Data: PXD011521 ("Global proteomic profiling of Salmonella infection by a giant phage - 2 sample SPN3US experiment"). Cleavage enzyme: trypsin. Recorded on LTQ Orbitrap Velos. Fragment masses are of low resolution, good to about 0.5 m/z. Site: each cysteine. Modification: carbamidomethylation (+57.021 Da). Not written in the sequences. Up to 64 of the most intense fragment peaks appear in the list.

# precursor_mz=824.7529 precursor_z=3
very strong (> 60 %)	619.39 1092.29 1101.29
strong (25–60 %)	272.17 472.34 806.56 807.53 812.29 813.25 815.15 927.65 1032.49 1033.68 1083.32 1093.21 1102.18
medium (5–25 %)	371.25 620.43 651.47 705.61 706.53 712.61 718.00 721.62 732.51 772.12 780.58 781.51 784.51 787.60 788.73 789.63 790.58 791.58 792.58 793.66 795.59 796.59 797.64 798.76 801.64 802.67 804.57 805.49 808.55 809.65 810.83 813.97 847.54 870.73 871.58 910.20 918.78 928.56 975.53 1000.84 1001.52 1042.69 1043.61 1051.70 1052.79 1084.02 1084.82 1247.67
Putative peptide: LLHVSTPANEYSQGQDIFTVPR [high]
Calculated monoisotopic mass: 2471.2445 Da | Precursor mass error: -3.1 ppm | Intensity explained: 38% | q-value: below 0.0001 | Precursor neutral mass: 2471.237 Da | Residues the ladder does not order: L1-T6, P7-Y11, S12-Q13, P21-R22
Assigned peaks:
272.17,y2
371.25,y3
472.34,y4
619.39,y5
620.43,y5 isotope
651.47,b6
732.51,y6
804.57,b15-H2O++
847.54,y7
927.65,b17++
975.53,y8
1032.49,y9
1042.69,b19-H2O++
1051.70,b19++
1092.29,b20-H2O++
1101.29,b20++
1247.67,y11